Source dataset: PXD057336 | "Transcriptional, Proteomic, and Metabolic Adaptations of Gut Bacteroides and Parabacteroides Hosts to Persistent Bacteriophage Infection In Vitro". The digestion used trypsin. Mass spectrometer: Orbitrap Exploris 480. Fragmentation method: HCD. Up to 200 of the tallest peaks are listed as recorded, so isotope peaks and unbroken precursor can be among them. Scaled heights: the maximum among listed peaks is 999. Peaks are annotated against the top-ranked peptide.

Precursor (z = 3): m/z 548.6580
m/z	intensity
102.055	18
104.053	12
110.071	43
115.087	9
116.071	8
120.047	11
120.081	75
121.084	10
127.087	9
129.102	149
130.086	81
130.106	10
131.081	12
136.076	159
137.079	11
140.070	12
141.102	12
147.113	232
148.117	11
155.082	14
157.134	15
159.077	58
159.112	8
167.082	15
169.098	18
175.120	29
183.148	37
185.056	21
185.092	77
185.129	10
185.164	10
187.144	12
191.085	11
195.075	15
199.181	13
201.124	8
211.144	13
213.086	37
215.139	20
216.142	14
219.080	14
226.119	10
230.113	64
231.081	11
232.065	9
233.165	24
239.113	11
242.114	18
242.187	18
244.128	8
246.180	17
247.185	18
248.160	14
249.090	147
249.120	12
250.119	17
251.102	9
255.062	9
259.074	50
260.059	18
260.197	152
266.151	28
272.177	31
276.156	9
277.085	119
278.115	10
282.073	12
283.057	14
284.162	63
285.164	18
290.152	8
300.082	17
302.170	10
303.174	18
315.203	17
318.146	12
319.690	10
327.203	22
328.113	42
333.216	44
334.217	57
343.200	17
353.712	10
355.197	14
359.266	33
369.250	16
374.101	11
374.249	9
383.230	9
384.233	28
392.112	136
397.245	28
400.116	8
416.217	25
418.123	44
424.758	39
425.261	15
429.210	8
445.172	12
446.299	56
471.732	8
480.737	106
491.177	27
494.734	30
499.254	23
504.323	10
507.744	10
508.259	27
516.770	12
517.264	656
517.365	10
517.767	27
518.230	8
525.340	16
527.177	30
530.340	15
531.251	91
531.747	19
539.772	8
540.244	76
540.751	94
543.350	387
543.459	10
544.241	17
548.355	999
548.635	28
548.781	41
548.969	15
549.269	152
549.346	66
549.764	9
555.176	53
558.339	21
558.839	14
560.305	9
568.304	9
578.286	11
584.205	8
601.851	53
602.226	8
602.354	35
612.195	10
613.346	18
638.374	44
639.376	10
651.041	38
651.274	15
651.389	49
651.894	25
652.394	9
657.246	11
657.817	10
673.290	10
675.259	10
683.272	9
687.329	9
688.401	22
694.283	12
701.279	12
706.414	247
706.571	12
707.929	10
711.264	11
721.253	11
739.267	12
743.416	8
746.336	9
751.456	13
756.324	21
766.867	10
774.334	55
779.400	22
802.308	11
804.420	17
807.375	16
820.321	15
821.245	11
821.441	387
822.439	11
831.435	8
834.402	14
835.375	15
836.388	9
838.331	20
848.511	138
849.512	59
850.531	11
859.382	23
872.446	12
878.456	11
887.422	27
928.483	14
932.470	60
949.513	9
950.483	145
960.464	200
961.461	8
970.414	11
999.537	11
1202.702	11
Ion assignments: 110.071 = imm. H; 131.081 = a2; 159.077 = b2; 175.120 = y1; 230.113 = b3; 315.203 = a4; 319.690 = y5++; 343.200 = b4; 424.758 = y7++; 425.261 = y7++ isotope; 558.339 = y10++; 558.839 = y10++ isotope; 568.304 = b7-H2O; 601.851 = y11++; 602.354 = y11++ isotope; 638.374 = y5; 639.376 = y5 isotope; 651.389 = y12++; 651.894 = y12++ isotope; 652.394 = y12++ 2nd isotope; 707.929 = y13++; 751.456 = y6; 848.511 = y7; 849.512 = y7 isotope; 1202.702 = y11
Proposed peptides:
#1 TGAIVSGPIPLPTHKR | 90%
Calculated monoisotopic mass: 1642.9519 Da
Mass error: +0.2 ppm
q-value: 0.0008
Neutral mass: 1642.952 Da
Peptide ends: one end was not made by the enzyme
Order taken from the database: T1-G2, G7-I9, P12-K15